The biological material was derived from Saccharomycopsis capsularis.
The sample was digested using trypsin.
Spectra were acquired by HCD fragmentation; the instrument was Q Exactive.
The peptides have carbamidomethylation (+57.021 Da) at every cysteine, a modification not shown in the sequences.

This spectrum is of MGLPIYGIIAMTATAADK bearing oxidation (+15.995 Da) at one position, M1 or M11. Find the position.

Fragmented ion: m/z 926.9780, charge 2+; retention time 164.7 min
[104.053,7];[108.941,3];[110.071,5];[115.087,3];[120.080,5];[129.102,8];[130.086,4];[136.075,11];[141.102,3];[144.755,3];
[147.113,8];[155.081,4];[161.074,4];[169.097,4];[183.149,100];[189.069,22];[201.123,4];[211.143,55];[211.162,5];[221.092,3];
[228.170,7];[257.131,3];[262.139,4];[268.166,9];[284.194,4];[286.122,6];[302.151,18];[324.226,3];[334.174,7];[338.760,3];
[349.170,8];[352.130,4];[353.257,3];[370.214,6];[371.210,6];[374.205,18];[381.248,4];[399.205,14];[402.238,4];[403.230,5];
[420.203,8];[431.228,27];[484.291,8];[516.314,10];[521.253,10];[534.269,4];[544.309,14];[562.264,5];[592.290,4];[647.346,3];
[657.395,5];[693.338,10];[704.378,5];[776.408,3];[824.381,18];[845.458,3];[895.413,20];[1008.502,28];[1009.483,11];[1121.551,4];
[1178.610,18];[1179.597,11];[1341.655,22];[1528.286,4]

The observation of b_2+ at 189.069, y_10+ at 1008.502 and y_13+ at 1341.655 is consistent with M11 and inconsistent with M1. The residue carrying it is M11: MGLPIYGIIAM[+15.9949]TATAADK.

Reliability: 99%
Marked peaks:
mz,ion
104.053,M immonium
129.102,y_1-H2O+
130.086,y_1-NH3+
136.075,Y immonium
147.113,y_1+
161.074,a_2+
189.069,b_2+
262.139,y_2+
268.166,internal-GLP
284.194,internal-GII
302.151,b_3+
324.226,internal-LPI
334.174,internal-IYG
371.210,a_4+
374.205,internal-PIY
381.248,internal-GLPI
399.205,b_4+
431.228,internal-PIYG
544.309,internal-PIYGI
657.395,internal-PIYGII
776.408,y_15++
824.381,y_8+
845.458,b_8+
895.413,y_9+
1008.502,y_10+
1178.610,y_12+
1341.655,y_13+